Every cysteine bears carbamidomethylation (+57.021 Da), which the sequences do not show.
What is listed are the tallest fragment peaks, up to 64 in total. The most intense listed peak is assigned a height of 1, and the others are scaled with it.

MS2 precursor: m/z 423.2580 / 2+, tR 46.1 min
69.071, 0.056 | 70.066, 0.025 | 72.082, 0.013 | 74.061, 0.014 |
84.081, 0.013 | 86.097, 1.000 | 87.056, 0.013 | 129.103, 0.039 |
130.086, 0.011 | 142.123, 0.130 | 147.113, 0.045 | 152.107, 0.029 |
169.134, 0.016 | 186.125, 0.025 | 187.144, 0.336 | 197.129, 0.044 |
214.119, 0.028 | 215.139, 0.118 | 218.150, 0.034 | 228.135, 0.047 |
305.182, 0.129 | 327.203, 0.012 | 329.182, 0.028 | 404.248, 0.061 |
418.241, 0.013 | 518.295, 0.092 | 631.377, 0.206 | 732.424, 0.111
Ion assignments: [(147.113, "y1"), (218.150, "y2"), (305.182, "y3"), (404.248, "y4"), (518.295, "y5"), (631.377, "y6"), (732.424, "y7"), (215.139, "b2"), (129.103, "y1-H2O"), (130.086, "y1-NH3"), (197.129, "b2-H2O"), (187.144, "a2"), (186.125, "int(NV-CO)"), (214.119, "int(NV)"), (228.135, "int(LN)"), (327.203, "int(LNV)"), (329.182, "int(TLN)"), (72.082, "imm. V"), (74.061, "imm. T"), (84.081, "imm. K-NH3"), (86.097, "imm. L/I"), (87.056, "imm. N")]
Likeliest peptide: ITLNVSAK
How sure: secure, 99%
Precursor mass error: -0.4 ppm
Share of listed intensity explained: 90%
Backbone bonds with an ion: 7 of 7
Protein match: 50S ribosomal protein L28 (rpmB, A0ACD4B566)
Residues: 47-54

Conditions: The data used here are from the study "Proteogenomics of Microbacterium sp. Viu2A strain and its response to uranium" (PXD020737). Sample origin: Microbacterium sp. The sample: strain: Viu2A. The peptides come from proteins digested with trypsin. These spectra were measured on Q Exactive HF.